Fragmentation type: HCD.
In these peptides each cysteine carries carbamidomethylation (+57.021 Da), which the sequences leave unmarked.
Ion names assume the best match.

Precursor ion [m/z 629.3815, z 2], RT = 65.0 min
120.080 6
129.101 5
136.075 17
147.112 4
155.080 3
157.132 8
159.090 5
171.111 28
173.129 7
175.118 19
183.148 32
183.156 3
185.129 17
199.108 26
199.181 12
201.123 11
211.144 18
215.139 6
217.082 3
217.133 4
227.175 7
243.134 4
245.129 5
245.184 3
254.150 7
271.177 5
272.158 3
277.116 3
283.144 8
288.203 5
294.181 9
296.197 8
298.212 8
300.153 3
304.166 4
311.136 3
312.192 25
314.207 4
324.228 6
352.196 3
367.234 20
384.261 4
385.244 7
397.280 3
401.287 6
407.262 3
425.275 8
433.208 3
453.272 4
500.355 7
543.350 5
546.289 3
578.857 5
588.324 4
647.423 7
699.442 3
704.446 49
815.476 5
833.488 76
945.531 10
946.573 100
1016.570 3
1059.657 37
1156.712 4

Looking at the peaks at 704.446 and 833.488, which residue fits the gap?
Measured gap 129.042 versus residue mass 129.043: a match to glutamate (E).

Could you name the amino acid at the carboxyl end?
R = arginine.

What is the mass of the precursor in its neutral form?
1256.748 Da = 2 × (m/z − 1.00728).

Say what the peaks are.
y1 (175.118), y2 (288.203), y3 (401.287), y4 (500.355), y5 (647.423), y6 (704.446), y7 (833.488), y8 (946.573), y9 (1059.657), y10 (1156.712), y10++ (578.857), b2 (199.108), b3 (312.192), b4 (425.275), y2-NH3 (271.177), y3-NH3 (384.261), y7-H2O (815.476), b3-H2O (294.181), b4-H2O (407.262), a2 (171.111), a4 (397.280), int(PI-CO) (183.148), int(IL-CO) (199.181), int(PI) (211.144), int(LE-CO) (215.139), int(IL) (227.175), int(LE) (243.134), int(LEG) (300.153), int(GFV) (304.166), int(PIL) (324.228), int(EGFV) (433.208), int(PILE) (453.272), F immonium (120.080)

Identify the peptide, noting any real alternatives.
TPILEGFVILR (firm)

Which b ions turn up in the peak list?
b2, b3 and b4.

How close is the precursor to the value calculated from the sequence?
Compared with the calculated m/z (629.3819), the error amounts to -0.6 ppm.

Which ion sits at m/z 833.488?
The identity of the m/z 833.488 peak is y7: the last 7 residues (EGFVILR), charge 1+.

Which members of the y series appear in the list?
y1, y2, y3, y4, y5, y6, y7, y8, y9 and y10.